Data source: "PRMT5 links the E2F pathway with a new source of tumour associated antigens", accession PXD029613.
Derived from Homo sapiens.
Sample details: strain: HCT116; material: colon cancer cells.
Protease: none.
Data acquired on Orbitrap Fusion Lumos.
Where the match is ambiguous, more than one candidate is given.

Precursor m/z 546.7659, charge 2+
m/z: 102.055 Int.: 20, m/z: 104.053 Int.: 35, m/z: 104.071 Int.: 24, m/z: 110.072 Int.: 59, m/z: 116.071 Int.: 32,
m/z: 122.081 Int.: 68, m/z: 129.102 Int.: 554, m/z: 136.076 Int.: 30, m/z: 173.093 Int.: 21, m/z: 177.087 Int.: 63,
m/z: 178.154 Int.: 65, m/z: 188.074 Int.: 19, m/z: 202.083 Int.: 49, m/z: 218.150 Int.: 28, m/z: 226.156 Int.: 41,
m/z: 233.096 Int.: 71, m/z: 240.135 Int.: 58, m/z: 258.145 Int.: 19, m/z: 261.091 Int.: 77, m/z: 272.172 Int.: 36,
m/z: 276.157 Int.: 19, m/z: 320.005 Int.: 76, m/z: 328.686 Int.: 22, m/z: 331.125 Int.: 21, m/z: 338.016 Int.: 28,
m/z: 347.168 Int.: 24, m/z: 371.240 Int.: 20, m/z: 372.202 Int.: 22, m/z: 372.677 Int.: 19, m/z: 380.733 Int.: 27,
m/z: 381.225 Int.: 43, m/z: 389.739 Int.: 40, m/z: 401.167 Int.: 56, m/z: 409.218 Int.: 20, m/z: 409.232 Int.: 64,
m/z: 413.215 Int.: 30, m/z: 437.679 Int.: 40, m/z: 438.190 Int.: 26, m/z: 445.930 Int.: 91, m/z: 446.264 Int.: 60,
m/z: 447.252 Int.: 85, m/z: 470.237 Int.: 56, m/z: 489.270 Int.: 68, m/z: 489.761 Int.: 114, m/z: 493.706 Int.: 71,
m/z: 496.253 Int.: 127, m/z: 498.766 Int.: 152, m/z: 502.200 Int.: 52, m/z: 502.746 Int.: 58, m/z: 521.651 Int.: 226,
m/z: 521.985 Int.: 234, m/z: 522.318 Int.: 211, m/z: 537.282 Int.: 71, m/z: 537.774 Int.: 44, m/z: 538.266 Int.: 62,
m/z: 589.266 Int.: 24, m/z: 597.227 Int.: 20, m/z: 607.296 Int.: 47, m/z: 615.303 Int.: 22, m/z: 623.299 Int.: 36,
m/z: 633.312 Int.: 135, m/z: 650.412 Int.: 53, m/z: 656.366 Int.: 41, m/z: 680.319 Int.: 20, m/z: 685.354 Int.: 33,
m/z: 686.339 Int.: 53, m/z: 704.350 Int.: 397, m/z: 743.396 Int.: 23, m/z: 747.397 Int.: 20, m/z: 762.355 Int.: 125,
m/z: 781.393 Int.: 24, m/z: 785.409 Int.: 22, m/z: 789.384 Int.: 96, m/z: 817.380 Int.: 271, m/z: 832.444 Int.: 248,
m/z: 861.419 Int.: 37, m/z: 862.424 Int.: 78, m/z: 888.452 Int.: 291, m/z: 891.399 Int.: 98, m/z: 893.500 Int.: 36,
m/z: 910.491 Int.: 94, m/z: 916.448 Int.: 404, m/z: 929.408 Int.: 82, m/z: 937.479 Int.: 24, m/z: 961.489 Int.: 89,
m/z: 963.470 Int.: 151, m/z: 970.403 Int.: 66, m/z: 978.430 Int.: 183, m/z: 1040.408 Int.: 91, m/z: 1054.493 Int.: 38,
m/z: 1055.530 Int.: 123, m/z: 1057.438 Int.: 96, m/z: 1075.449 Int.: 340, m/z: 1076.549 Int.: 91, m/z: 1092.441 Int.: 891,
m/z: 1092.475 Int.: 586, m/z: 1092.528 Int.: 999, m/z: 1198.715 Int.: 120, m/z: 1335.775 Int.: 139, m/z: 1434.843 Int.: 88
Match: MEKPHGHVSA, probability 99%
Chemical formula: C46H73N15O14S | Calculated mass: 1091.5182 Da | Intensity explained: 32% | From protein: Telomerase protein component 1 (TEP1, Q99973) | Precursor neutral mass: 1091.517 Da
Assignments: 1092.53 -> precursor, 916.45 -> b8, 704.35 -> y7, 888.45 -> a8, 817.38 -> b7, 832.44 -> y8, 789.38 -> a7, 961.49 -> y9, 261.09 -> b2, 233.10 -> a2, 177.09 -> y2, 110.07 -> H immonium, 470.24 -> y5, 686.34 -> y7-H2O, 607.30 -> y6, 623.30 -> b5, 104.05 -> M immonium, 413.22 -> y4, 680.32 -> b6, 102.06 -> E immonium, 258.15 -> y3-H2O, 276.16 -> y3